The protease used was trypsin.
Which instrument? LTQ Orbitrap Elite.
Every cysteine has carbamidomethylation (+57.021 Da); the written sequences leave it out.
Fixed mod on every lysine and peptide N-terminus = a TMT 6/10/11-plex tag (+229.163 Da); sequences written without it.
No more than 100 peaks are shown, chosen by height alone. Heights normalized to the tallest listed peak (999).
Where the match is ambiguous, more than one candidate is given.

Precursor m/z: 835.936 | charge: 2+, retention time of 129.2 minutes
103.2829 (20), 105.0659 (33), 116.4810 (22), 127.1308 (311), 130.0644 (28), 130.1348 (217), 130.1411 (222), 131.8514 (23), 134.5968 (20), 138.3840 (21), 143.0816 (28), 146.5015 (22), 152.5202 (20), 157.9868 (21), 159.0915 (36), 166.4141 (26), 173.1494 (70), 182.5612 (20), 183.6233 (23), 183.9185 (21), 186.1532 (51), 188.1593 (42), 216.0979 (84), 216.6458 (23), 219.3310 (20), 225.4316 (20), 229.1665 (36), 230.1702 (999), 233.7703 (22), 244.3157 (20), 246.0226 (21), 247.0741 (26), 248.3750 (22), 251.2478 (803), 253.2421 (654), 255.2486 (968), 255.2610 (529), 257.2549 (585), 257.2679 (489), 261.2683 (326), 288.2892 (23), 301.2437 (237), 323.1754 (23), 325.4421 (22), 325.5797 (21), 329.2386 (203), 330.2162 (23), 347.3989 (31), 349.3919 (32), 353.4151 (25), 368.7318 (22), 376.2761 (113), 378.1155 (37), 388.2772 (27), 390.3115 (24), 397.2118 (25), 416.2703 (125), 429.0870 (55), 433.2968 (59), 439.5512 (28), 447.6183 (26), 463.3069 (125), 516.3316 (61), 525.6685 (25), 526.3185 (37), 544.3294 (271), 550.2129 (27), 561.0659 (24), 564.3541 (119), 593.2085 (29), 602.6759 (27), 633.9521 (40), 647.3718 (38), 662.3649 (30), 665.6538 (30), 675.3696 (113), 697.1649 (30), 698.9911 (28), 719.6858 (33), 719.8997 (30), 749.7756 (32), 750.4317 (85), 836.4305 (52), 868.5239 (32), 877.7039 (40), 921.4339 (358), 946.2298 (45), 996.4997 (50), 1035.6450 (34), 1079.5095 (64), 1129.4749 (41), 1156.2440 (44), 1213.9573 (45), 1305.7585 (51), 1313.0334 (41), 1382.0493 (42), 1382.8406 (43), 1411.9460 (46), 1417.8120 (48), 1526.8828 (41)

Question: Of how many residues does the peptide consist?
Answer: The peptide is 10 residues long.

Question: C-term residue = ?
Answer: K, that is, lysine.

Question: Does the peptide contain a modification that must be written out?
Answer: No, none.

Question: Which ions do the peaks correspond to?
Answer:
* 127.1308 = reporter ion
* 130.1348 = reporter ion
* 130.1411 = reporter ion
* 159.0915 = immonium W
* 230.1702 = intact tag
* 301.2437 = a1
* 329.2386 = b1
* 376.2761 = y1
* 378.1155 = int(MMD)
* 388.2772 = a2
* 416.2703 = b2
* 463.3069 = y2
* 516.3316 = a3
* 526.3185 = b3-H2O
* 544.3294 = b3
* 564.3541 = y3
* 647.3718 = a4
* 675.3696 = b4
* 750.4317 = y4
* 921.4339 = b6
* 996.4997 = y6

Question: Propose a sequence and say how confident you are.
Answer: VSQMMDWTSK
Est. probability: 0.99
Could also be: none found

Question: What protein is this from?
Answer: Dolichyl-diphosphooligosaccharide--protein glycosyltransferase subunit MAGT1 (A0A3Q2EEY8), residues 34 to 43.

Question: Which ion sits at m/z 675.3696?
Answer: That peak, m/z 675.3696, is b4: the first 4 residues (VSQM), charge 1+.